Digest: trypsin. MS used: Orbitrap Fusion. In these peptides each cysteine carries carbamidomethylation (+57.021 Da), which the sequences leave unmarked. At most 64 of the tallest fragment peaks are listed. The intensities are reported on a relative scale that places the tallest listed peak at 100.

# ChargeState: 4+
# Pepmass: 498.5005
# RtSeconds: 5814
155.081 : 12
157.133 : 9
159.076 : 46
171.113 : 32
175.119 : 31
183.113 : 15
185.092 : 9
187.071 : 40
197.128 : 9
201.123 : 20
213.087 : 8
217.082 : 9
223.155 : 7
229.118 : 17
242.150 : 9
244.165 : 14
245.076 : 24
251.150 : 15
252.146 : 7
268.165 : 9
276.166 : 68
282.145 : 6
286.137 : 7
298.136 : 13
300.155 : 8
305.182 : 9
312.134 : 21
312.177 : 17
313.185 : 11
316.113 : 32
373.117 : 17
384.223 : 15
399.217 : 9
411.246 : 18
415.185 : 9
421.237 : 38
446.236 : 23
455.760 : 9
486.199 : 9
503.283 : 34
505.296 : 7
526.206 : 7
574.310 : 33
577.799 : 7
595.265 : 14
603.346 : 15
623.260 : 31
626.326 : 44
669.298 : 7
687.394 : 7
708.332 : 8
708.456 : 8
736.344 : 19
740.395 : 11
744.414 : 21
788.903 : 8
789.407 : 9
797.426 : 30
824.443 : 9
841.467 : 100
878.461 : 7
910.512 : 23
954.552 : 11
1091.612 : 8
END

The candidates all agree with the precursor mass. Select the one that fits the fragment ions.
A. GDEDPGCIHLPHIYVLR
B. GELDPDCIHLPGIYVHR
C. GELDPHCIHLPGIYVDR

B fits best. The b and y ions that match come to 1 for A, 14 for B and 5 for C.

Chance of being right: 99%
Assignments: y7 (841.47), a2 (159.08), b2 (187.07), y7++ (421.24), y4 (574.31), y1 (175.12), int. PDCIH (623.26), y6 (744.41), int. PDCIHL (736.34), y3 (411.25), int. PDC (373.12), y2 (312.18), y8 (954.55), b4 (415.19), int. LPG (268.17), y13++ isotope (789.41), y7-NH3 (824.44), int. PDCI (486.20), b3 (300.16), y13++ (788.90), y9 (1091.61), int. DCIH (526.21), y5 (687.39), b3-H2O (282.15)
Probably co-isolated: AVAAAVLGDGNAVEFVPTTGK, charge 4, m/z 497.52; its peaks: b2 (171.11), b3 (242.15), y3 (305.18), b4 (313.19), b5 (384.22), y5 (503.28), y8 (878.46)